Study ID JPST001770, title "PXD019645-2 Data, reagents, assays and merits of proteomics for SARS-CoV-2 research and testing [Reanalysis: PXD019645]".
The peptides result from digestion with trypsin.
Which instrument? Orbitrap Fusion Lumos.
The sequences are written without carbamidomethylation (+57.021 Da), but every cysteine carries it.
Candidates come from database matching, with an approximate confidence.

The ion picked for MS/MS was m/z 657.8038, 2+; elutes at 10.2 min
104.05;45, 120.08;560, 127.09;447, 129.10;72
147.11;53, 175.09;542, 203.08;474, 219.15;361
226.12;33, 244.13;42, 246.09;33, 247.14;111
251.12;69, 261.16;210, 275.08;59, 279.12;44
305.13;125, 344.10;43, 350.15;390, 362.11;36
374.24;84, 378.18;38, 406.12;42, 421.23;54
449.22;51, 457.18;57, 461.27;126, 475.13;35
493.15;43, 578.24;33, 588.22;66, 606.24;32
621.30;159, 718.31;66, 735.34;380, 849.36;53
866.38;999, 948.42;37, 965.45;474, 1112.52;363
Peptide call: AMFVMNCSINK
Chance of being right: 99%
Intensity explained: 88% | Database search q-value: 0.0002 | Neutral mass: 1313.593 Da
Identified fragments: imm. M 104.05, imm. F 120.08, y1-18 129.10, y1 147.11, a2 175.09, b2 203.08, FV-28 internal 219.15, y2-17 244.13, MN internal 246.09, FV internal 247.14, MF-28 internal 251.12, y2 261.16, NC internal 275.08, MF internal 279.12, NCS-18 internal 344.10, b3 350.15, NCS internal 362.11, y3 374.24, MFV internal 378.18, MNC internal 406.12, a4 421.23, b4 449.22, y4 461.27, MNCS internal 493.15, y5 621.30, y6-17 718.31, y6 735.34, y7-17 849.36, y7 866.38, y8-17 948.42, y8 965.45, y9 1112.52